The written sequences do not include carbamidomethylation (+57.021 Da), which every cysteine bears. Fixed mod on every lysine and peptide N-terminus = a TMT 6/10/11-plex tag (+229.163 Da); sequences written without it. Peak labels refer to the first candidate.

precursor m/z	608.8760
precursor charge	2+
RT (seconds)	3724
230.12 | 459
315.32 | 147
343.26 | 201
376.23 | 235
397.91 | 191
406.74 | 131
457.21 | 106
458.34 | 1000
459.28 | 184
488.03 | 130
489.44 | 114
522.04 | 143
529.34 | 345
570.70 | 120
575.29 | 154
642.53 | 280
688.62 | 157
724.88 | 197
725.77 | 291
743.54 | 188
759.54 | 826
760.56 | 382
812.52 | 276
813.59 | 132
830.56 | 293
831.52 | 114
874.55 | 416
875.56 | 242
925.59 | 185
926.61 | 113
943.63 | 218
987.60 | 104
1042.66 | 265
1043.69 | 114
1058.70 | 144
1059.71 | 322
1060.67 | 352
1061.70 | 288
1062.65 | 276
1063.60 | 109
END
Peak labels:
m/z 575.29: y5
m/z 688.62: y6
m/z 759.54: y7
m/z 874.55: y8
m/z 343.26: b1
m/z 458.34: b2
m/z 529.34: b3
m/z 642.53: b4
m/z 743.54: b5
m/z 830.56: b6
m/z 943.63: b7
m/z 1042.66: b8
m/z 812.52: b6-18
m/z 925.59: b7-18
m/z 315.32: a1
m/z 459.28: b2 M+1
m/z 760.56: y7 M+1
m/z 813.59: b6-18 M+1
m/z 831.52: b6 M+1
m/z 875.56: y8 M+1
m/z 926.61: b7-18 M+1
m/z 1043.69: b8 M+1
Suggested sequence: IDALTSLVR - 0.99
Modified residues: only the fixed ones | Formula: C51[13C]4H98N13[15N]O16 | Monoisotopic mass: 1215.7390 Da | Explained intensity: 63% | Bonds covered: 8 of 8 | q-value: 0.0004 | Taxon: Pelagomonas calceolata | Observed mass: 1215.737 Da | Residues whose order the peaks leave open: none

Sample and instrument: Sample from Pelagomonas calceolata. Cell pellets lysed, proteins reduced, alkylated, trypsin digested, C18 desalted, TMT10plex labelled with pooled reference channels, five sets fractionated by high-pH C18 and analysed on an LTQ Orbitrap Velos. Recorded for this sample: strain: CCMP1756; material: cells; medium: Aquil synthetic seawater; mixed conditions: iron replete, deplete and resupply at high and low light, day and night, plus pooled reference; fraction: 9. Enzyme used for proteolysis: trypsin. Run on LTQ Orbitrap Velos, fragmented with CID. Low-resolution MS/MS; allow 0.5 m/z on fragment masses.